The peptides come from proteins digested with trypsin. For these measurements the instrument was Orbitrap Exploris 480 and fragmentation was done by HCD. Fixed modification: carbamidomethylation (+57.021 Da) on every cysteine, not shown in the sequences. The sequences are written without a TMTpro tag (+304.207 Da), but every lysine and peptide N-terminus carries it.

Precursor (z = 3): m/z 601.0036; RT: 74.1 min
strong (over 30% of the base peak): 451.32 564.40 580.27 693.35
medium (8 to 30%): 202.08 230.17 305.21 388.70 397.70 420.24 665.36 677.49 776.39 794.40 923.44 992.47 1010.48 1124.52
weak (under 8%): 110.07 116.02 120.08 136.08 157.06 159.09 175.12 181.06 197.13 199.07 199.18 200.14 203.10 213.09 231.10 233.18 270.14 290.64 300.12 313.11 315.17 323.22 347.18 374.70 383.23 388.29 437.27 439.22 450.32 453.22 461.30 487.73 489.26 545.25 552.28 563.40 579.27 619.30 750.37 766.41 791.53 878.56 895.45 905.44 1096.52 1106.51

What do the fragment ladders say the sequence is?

Precursor: m/z 601.0036; charge: 3+; neutral mass: 1799.989 Da.

y ions, from the C-terminus, starting at water plus a proton (19.018):
y1 451.32: +432.30 = K(+304.21)
y2 564.40: +113.08 = L/I
y3 677.49: +113.09 = L/I
y4 791.53: +114.04 = N
y5 878.56: +87.03 = S
Mass difference, last y ion to MH+: 922.44 = a stretch of undetermined residues

Take a proton (1.007) as the start and read the b series from the N-terminus:
b1 420.24: +419.23 = D with the terminal +304.21
b2 580.27: +160.03 = C(+57.02)
b3 693.35: +113.08 = L/I
b4 794.40: +101.05 = T
b5 923.44: +129.04 = E
b6 1010.48: +87.04 = S
b7 1124.52: +114.04 = N
From the last b ion up to MH+ less water: 658.47 = a stretch of undetermined residues

The match is the peptide DCLTESNLIK. Its calculated mass is 1799.995 Da. The ladders do not distinguish L from I.

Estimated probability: 99%
Peak assignments:
int. SN 202.08
int. TE-CO 203.10
int. TE-H2O 213.09
int. TE 231.10
cleaved tag 305.21
int. SNL 315.17
b1+ 420.24
y1+ 451.32
a2+ 552.28
y2+ 564.40
b2+ 580.27
a3+ 665.36
y3+ 677.49
b3+ 693.35
a4+ 766.41
b4-H2O+ 776.39
y4+ 791.53
b4+ 794.40
y5+ 878.56
a5+ 895.45
b5-H2O+ 905.44
b5+ 923.44
b6-H2O+ 992.47
b6+ 1010.48
a7+ 1096.52
b7-H2O+ 1106.51
b7+ 1124.52